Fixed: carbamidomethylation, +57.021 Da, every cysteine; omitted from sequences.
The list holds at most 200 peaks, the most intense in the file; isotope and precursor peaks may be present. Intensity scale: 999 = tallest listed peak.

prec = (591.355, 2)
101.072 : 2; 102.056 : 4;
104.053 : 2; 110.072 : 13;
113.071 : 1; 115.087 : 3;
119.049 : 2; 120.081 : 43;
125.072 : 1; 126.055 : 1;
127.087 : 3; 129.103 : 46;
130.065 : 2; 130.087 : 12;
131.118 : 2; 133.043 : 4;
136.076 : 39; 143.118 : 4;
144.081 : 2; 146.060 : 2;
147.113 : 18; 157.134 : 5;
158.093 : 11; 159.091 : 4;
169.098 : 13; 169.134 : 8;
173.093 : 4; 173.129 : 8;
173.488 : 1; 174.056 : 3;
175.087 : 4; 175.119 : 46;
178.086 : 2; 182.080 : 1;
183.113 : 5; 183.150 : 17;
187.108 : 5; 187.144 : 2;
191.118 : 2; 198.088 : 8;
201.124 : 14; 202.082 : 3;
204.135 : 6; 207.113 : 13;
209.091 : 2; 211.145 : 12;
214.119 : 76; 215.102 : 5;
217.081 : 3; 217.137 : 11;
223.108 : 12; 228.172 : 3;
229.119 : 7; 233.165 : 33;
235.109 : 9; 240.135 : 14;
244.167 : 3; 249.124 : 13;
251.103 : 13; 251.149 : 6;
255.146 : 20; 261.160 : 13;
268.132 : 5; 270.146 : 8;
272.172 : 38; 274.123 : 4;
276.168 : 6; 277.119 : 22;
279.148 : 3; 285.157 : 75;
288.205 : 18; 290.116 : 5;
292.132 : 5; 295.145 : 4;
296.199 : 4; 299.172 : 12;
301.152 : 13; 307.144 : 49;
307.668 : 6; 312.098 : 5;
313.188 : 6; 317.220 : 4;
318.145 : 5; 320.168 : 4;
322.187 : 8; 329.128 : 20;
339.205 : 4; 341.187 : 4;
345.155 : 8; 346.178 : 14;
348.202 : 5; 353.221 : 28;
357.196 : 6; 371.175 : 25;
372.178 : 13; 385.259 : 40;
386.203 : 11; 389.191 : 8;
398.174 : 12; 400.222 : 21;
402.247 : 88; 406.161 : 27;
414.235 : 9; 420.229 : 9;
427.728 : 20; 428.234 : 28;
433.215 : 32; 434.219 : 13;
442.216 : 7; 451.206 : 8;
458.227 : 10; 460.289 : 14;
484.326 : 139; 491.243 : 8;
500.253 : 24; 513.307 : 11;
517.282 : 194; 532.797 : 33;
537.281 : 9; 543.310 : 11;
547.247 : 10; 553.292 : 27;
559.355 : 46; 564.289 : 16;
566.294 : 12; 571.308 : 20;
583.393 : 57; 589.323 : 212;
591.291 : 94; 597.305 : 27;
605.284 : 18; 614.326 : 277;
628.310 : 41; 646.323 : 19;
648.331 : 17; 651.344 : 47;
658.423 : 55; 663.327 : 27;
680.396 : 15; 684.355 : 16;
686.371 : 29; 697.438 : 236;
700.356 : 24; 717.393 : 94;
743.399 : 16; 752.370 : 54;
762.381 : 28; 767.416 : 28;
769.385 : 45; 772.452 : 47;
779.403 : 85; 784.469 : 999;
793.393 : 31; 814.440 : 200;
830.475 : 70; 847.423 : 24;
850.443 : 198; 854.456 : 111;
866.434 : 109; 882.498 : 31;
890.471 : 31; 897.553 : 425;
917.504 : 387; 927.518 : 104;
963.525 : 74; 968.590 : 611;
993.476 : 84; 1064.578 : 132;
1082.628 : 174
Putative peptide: VNALSNVVLPR (prob. 99%)
PTMs: none | Elemental formula: C52H92N16O15 | Theoretical neutral mass: 1180.6928 Da | Backbone bonds with an ion: 10 of 10 | Protein match: V-type ATPase, D subunit protein (BN1205_088690, B9Q1M4) | Organism: Toxoplasma gondii | Order taken from the database: none
Explained peaks: y7 = 784.469; y9 = 968.590; y8 = 897.553; y6 = 697.438; y10 = 1082.628; y4 = 484.326; b2 = 214.119; b3 = 285.157; y5 = 583.393; y1 = 175.119; y3 = 385.259; y2 = 272.172; internal-SNVV = 400.222; y2-NH3 = 255.146; internal-LP-CO = 183.150; internal-LS = 201.124; internal-SNV = 301.152; internal-LP = 211.145; internal-NAL = 299.172; internal-NALS = 386.203; y1-NH3 = 158.093; internal-LSNV = 414.235; internal-LS-CO = 173.129; internal-NVV = 313.188; internal-LS-H2O = 183.113; b3-NH3 = 268.132; internal-SN = 202.082
Apparently also in the isolation window: KFEELKAEFEPLCK [z=3] - y1 = 147.113; y2 = 307.144; y3 = 420.229; y4 = 517.282; y5 = 646.323; y6 = 793.393; y8 = 993.476

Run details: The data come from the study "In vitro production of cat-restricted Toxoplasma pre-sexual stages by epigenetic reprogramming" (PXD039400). Organisms in this study: Homo sapiens and Toxoplasma gondii RH. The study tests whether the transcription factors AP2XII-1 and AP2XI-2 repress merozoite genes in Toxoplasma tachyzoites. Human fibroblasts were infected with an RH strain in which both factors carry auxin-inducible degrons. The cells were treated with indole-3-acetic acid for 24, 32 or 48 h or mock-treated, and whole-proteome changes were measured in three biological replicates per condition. Conditions of this sample: strain: RH AP2XII-1 mAID / AP2XI-2 mAID; material: infected human foreskin fibroblast cells; genotype: AP2XII-1 and AP2XI-2 conditional double knockdown (auxin-inducible degron); treatment: indole-3-acetic acid (AP2 depletion); time: 48 h; medium: DMEM with 10% fetal bovine serum. The digestion used trypsin. The instrument in this experiment was Q Exactive HF.